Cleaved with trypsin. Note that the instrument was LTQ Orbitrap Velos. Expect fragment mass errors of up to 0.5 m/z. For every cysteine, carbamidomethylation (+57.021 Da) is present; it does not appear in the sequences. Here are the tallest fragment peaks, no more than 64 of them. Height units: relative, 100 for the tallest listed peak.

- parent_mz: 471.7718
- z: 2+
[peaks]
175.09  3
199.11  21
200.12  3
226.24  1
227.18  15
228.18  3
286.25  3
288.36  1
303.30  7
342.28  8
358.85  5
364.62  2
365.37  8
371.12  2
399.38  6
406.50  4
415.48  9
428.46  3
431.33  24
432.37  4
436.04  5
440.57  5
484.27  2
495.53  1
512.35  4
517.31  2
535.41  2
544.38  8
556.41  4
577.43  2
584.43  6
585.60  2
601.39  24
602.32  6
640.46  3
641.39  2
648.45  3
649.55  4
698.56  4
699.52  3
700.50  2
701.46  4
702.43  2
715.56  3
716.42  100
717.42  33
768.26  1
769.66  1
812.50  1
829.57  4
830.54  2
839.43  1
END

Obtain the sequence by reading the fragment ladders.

With m/z 471.7718 and charge 2+, the precursor has a neutral mass of 941.529 Da.

y ions: C-terminus first, starting mass water plus a proton (19.018):
y1 175.09: +156.07 = R
y2 303.30: +128.21 = K/Q
y3 431.33: +128.03 = K/Q
y4 544.38: +113.05 = L/I
y5 601.39: +57.01 = G
y6 716.42: +115.03 = D
y7 829.57: +113.15 = L/I
How far from the last y ion to MH+? 112.97 = L/I

b ladder, starting at 1.007 for a proton, read from the N-terminus:
b2 227.18: +226.17 = maybe E + P, or L/I + L/I; order not shown
b3 342.28: +115.10 = D
b4 399.38: +57.10 = G
b5 512.35: +112.97 = L/I
b6 640.46: +128.11 = K/Q
Spacing between the final b ion and MH+ minus water: 284.07 = maybe F + H, or H + M(+15.99), or K/Q + R; order not shown

The peptide matched here is LLDGLQQR; its mass is calculated as 941.529 Da. The ladders do not distinguish L from I or K from Q.

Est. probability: 0.99
Matched peaks: 175.09 is y1; 303.30 is y2; 431.33 is y3; 544.38 is y4; 601.39 is y5; 716.42 is y6; 358.85 is y6 2+; 829.57 is y7; 415.48 is y7 2+; 227.18 is b2; 342.28 is b3; 399.38 is b4; 512.35 is b5; 640.46 is b6; 286.25 is y2-NH3; 584.43 is y5-NH3; 199.11 is a2; 432.37 is y3 M+1; 585.60 is y5-NH3 M+1; 602.32 is y5 M+1; 717.42 is y6 M+1; 830.54 is y7 M+1